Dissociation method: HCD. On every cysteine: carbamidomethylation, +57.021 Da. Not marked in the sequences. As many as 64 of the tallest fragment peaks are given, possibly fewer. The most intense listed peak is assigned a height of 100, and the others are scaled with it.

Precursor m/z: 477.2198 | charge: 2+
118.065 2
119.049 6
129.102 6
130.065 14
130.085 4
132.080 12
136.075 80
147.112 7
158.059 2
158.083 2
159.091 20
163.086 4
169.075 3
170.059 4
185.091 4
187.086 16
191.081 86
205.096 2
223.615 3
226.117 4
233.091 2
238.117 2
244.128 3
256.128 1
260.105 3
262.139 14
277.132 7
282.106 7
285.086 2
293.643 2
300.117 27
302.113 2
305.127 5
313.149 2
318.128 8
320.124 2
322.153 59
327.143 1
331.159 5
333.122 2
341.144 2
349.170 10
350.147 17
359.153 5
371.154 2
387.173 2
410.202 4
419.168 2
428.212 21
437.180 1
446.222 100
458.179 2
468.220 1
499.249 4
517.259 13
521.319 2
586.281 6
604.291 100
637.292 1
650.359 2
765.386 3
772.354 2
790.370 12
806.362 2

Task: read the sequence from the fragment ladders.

Converting the precursor at m/z 477.2198 (2+) to neutral mass gives 952.425 Da.

y series, read from the C-terminus, starting from water plus a proton (19.018):
y1 147.112: +128.094 = K
y2 262.139: +115.027 = D
y3 349.170: +87.031 = S
y4 446.222: +97.052 = P
y5 517.259: +71.037 = A
y6 604.291: +87.032 = S
y7 790.370: +186.079 = W
From the last y ion to the whole peptide (MH+): 163.06 = Y

b ladder (N-terminus first), start = proton (1.007):
b2 350.147: +349.140 = possibly W + Y (order not shown)
b3 437.180: +87.033 = S

YWSAPSDK, calculated mass 952.429 Da, is the peptide that was matched.

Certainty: firm
Matched peaks: 129.102: y1-H2O, 130.085: y1-NH3, 136.075: imm Y, 147.112: y1, 159.091: imm W, 185.091: internal PS, 223.615: y4 2+, 238.117: internal SAP-H2O, 244.128: y2-H2O, 256.128: internal SAP, 262.139: y2, 282.106: internal PSD-H2O, 293.643: y6-H2O 2+, 300.117: internal PSD, 322.153: a2, 331.159: y3-H2O, 349.170: y3, 350.147: b2, 371.154: internal APSD, 387.173: y7-NH3 2+, 419.168: b3-H2O, 428.212: y4-H2O, 437.180: b3, 446.222: y4, 499.249: y5-H2O, 517.259: y5, 586.281: y6-H2O, 604.291: y6, 772.354: y7-H2O, 790.370: y7